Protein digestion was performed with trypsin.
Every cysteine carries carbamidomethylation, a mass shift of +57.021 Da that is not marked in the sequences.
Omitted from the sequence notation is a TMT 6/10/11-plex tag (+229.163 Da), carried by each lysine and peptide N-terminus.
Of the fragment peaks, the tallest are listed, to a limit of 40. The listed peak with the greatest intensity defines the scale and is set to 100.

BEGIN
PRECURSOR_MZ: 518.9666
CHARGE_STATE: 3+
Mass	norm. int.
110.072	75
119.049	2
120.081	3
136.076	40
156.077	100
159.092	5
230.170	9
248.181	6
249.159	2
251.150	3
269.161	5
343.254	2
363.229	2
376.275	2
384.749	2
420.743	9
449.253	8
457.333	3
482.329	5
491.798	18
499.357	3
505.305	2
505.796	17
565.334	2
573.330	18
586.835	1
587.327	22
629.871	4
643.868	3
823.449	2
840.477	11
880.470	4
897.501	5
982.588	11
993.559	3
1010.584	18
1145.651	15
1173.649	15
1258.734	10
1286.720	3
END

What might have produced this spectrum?
1. LRPEDGLYLIH (99%)

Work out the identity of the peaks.
110.07 is immonium H, 136.08 is immonium Y, 156.08 is y1, 230.17 is whole tag, 251.15 is y2-H2O, 269.16 is y2, 343.25 is b1, 363.23 is b4^2, 420.74 is b5^2, 449.25 is b6^2, 482.33 is b2-NH3, 499.36 is b2, 505.80 is b7^2, 587.33 is b8^2, 643.87 is b9^2, 823.45 is b5-NH3, 840.48 is b5, 880.47 is b6-NH3, 897.50 is b6, 982.59 is a7, 993.56 is b7-NH3, 1010.58 is b7, 1145.65 is a8, 1173.65 is b8, 1258.73 is a9, 1286.72 is b9